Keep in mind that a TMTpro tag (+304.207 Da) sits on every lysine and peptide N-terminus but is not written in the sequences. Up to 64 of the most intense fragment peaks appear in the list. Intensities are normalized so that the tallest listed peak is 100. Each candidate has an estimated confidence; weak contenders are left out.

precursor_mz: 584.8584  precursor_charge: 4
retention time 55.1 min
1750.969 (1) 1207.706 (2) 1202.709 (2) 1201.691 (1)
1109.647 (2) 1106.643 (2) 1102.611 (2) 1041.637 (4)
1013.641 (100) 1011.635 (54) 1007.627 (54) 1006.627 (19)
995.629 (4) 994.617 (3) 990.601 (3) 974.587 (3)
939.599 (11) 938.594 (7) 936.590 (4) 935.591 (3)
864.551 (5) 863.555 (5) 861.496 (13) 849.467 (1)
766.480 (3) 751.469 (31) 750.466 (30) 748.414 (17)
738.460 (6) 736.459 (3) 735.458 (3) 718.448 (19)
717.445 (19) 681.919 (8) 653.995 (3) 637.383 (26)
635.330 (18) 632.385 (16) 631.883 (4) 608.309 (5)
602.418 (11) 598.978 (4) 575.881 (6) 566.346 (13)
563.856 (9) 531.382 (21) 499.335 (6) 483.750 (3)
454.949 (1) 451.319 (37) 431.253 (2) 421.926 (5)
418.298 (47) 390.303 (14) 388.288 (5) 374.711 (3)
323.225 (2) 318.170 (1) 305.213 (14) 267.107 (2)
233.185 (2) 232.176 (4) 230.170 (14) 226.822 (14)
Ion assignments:
| m/z | ion |
|---|---|
| 305.21 | whole tag |
| 421.93 | y_5^3 |
| 451.32 | y_1 |
| 454.95 | y_6^3 |
| 499.34 | y_3^2 |
| 563.86 | y_4^2 |
| 632.39 | y_5^2 |
| 635.33 | b_3 |
| 681.92 | y_6^2 |
| 738.46 | y_7^2 |
| 748.41 | b_4 |
| 861.50 | b_5 |
| 974.59 | b_6 |
Shortlist:
1. SENILIVHENKK | 0.99
Calculated monoisotopic mass: 2335.4045 Da
Matched intensity: 20%
Cleavages seen: 8 of 11
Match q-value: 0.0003
Protein match: SsrA-binding protein (smpB, Q6MQ46)
Protein's organism: Bdellovibrio bacteriovorus
Measured neutral mass: 2335.404 Da

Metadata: Sampled organism(s): Bdellovibrio bacteriovorus HD100. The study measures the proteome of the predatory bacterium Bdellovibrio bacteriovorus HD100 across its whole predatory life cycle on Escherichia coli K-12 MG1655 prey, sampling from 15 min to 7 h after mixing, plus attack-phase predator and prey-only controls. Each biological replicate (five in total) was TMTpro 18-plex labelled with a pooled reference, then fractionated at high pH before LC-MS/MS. Digestion of the proteins employed trypsin. Run on Orbitrap Fusion Lumos.